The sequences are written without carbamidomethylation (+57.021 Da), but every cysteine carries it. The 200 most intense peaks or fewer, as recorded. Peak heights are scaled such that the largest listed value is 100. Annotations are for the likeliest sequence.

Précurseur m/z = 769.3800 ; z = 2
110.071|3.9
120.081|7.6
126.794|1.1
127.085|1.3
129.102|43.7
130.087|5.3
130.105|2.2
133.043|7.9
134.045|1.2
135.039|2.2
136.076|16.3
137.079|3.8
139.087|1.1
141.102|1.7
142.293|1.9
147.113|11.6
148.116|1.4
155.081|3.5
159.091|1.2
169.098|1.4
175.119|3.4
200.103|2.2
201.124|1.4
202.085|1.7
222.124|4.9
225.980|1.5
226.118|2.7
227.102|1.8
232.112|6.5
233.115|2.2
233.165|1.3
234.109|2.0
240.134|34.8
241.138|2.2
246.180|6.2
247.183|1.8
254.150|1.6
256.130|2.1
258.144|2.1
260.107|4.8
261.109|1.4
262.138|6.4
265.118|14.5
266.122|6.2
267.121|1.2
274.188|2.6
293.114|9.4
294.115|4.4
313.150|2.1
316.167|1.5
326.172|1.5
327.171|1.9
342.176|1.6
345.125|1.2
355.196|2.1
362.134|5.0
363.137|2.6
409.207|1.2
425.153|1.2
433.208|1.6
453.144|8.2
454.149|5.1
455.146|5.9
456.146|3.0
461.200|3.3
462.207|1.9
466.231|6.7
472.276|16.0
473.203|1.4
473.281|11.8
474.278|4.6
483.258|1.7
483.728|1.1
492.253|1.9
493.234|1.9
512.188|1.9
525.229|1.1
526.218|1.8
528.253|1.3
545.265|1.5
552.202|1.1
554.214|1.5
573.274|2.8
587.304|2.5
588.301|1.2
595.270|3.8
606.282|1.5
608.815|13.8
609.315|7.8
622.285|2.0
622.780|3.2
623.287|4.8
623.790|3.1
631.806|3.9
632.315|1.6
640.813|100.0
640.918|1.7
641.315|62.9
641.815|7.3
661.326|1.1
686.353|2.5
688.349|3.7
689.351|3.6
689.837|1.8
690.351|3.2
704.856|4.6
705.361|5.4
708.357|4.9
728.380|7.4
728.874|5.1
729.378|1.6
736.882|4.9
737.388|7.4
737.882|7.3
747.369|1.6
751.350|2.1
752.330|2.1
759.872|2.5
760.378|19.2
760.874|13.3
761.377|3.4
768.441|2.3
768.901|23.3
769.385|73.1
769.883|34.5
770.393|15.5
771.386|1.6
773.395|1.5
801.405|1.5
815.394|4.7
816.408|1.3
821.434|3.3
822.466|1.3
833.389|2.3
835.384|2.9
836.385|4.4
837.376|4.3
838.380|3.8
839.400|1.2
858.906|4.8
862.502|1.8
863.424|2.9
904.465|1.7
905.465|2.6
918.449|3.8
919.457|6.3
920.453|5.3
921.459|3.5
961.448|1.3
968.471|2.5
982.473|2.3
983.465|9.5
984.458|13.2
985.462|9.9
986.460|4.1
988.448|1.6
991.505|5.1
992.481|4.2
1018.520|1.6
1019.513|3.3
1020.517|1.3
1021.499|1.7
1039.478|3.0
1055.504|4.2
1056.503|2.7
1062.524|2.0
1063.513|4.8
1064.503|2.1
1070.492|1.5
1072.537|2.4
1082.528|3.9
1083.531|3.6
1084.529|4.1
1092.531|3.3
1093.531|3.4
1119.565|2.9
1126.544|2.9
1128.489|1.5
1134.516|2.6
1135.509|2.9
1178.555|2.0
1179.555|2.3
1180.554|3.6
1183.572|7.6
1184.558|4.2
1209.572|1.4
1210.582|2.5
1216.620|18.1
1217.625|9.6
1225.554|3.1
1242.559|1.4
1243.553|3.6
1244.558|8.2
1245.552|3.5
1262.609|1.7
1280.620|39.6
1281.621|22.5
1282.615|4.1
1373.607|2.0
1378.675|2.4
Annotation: 120.081 [imm. F] | 129.102 [y1-H2O] | 130.087 [y1-NH3] | 130.105 [y1-H2O isotope] | 147.113 [y1] | 148.116 [y1 isotope] | 226.118 [internal PGA] | 240.134 [b2-H2O] | 241.138 [b2-H2O isotope] | 258.144 [b2] | 262.138 [y2] | 313.150 [internal PGAS] | 355.196 [b3] | 409.207 [y3] | 466.231 [y4] | 483.258 [b5] | 528.253 [y9^2+] | 595.270 [y5] | 608.815 [y12-CH4SO^2+] | 609.315 [y12-CH4SO^2+ isotope] | 631.806 [y12-H2O^2+] | 640.813 [y12^2+] | 641.315 [y12^2+ isotope] | 641.815 [y12^2+ 2nd isotope] | 704.856 [y13^2+] | 705.361 [y13^2+ isotope] | 708.357 [y6] | 760.378 [parent-H2O^2+] | 760.874 [parent-H2O^2+ isotope] | 761.377 [parent-H2O^2+ 2nd isotope] | 769.385 [parent^2+] | 769.883 [parent^2+ isotope] | 821.434 [y7] | 968.471 [y8] | 991.505 [y9-CH4SO] | 1055.504 [y9] | 1056.503 [y9 isotope] | 1072.537 [b10] | 1119.565 [y11-CH4SO] | 1126.544 [y10] | 1183.572 [y11] | 1216.620 [y12-CH4SO] | 1217.625 [y12-CH4SO isotope] | 1262.609 [y12-H2O] | 1280.620 [y12] | 1281.621 [y12 isotope] | 1282.615 [y12 2nd isotope]
Best candidate: EKPGASM(ox)ILEGFDK (very high, 99%)
PTMs: oxidation on M7
Calculated monoisotopic mass: 1536.7494 Da
Mass error: -2.6 ppm
Intensity explained: 53%
Cleavages seen: 13 of 13
Precursor neutral mass: 1536.745 Da

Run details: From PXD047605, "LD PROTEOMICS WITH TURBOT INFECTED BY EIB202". Sample: Scophthalmus maximus. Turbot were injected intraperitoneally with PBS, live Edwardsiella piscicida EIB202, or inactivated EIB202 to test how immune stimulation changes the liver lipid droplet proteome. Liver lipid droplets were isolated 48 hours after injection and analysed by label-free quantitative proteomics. Conditions of this sample: material: liver lipid droplets; time: 48 hours post-injection; treatment: PBS injection (control). The enzyme used for digestion was trypsin. Instrument: Q Exactive HF, HCD.